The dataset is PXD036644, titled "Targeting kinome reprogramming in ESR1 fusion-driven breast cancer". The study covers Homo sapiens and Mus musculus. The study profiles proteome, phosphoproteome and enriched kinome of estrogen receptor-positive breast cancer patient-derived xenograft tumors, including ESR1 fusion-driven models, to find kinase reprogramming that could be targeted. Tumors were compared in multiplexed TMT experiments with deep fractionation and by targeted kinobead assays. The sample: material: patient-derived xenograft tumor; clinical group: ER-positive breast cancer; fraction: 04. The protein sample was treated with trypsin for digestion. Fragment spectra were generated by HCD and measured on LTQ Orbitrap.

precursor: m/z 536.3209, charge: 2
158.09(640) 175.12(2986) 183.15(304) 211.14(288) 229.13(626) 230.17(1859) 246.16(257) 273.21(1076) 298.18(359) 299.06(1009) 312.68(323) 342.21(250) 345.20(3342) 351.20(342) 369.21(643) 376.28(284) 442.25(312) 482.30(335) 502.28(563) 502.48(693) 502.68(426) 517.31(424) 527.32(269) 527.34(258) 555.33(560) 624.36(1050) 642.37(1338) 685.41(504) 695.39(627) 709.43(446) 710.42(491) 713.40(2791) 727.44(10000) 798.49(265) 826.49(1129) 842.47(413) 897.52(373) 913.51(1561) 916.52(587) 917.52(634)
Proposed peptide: (tmt)-DPLSALAR
Match confidence: firm
Elemental formula: C44[13C]4H83N12[15N]O14
Monoisotopic mass: 1070.6287 Da
Backbone bonds with an ion: 7 of 7
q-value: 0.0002
Precursor neutral mass: 1070.627 Da
Order not shown by the fragments: none
Fragment annotation: y1 +R = 175.12, y2 +A = 246.16, y5 +SAL = 517.31, y7 +PL = 727.44, b1 +(tmt)-D = 345.20, b2 +P = 442.25, b3 +L = 555.33, b4 +S = 642.37, b5 +A = 713.40, b6 +L = 826.49, b7 +A = 897.52, y1-NH3 = 158.09, y2-NH3 = 229.13, y3-NH3 = 342.21, y7-H2O = 709.43, y7-NH3 = 710.42, b4-H2O = 624.36, b5-H2O = 695.39, a3 = 527.34, a5 = 685.41, a6 = 798.49, p-H2O^2 = 527.32, internal PL-CO = 183.15, internal PL = 211.14, internal PLS = 298.18, internal PLSA = 369.21, internal PLSAL = 482.30, cleaved tag = 230.17